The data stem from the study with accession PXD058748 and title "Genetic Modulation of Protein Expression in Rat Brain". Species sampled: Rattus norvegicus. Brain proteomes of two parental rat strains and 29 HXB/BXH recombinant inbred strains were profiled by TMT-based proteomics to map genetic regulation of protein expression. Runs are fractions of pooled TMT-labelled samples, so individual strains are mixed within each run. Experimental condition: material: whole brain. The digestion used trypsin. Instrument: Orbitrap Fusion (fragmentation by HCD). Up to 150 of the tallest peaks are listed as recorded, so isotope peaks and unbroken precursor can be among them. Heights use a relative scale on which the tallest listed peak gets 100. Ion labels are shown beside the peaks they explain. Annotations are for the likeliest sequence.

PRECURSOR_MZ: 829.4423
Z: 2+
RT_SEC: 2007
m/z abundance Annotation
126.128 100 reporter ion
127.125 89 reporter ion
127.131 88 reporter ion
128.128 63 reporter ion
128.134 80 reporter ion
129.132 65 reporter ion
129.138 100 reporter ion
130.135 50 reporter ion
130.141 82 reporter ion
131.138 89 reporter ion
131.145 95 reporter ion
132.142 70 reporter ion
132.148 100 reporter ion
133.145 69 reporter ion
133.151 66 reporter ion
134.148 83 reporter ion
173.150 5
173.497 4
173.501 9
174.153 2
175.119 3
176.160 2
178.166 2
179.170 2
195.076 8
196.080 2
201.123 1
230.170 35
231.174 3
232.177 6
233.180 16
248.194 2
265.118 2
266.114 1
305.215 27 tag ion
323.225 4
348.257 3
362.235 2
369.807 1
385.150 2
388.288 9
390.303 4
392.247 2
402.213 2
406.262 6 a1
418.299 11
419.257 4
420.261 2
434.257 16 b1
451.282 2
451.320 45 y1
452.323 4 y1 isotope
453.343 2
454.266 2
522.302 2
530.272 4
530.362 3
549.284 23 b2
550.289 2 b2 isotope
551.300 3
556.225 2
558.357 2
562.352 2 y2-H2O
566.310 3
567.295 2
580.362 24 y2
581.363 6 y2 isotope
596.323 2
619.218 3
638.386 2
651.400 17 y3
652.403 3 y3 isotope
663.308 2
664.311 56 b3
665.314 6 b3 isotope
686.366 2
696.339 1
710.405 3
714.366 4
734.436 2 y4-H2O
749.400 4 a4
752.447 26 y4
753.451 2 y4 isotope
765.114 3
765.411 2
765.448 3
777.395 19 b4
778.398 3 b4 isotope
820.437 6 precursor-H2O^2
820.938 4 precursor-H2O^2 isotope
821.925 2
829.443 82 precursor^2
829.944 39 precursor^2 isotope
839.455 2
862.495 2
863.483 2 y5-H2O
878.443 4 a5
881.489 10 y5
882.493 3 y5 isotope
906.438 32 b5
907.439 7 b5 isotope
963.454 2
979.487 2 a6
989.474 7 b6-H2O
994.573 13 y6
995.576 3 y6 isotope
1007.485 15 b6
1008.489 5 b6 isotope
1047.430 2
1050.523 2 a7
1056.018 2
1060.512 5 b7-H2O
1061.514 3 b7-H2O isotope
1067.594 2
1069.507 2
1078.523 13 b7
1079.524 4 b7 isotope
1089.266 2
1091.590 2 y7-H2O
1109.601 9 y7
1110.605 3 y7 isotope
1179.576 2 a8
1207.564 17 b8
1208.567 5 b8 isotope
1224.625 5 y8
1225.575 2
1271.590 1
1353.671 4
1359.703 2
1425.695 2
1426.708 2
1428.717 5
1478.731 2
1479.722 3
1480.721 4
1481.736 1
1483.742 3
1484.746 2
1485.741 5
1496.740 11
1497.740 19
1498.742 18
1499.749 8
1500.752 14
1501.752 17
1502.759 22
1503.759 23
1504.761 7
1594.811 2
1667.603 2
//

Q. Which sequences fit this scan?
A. [+304.2071]-EDDLETAEK[+304.2071]
Probability: 99%